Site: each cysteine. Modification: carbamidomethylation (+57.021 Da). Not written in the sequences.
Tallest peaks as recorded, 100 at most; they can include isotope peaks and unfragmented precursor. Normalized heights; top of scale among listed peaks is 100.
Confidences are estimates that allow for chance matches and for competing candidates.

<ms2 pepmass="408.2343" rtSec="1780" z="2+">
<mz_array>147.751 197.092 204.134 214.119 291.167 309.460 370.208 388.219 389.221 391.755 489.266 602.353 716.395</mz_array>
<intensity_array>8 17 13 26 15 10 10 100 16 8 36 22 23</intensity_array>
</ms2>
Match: VNLTPSGK, probability 99%
Molecular formula: C35H62N10O12
Precursor mass error: -1.0 ppm
Explained intensity: 92%
Bond coverage: 6 of 7
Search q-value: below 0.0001
Matched peaks: 204.134 is y2 | 291.167 is y3 | 388.219 is y4 | 489.266 is y5 | 602.353 is y6 | 716.395 is y7 | 214.119 is b2 | 370.208 is y4-H2O | 197.092 is b2-NH3 | 389.221 is y4 iso1

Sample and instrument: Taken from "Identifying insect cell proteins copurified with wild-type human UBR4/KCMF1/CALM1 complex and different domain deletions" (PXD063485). Sampled organism(s): Trichoplusia ni. Recorded for this sample: strain: High Five cells; material: purified recombinant human UBR4/KCMF1/CALM1 complex with copurified insect proteins; extract: HisTrap affinity and size-exclusion purification. The protease here was trypsin. Run on Orbitrap Exploris 480, fragmented with HCD.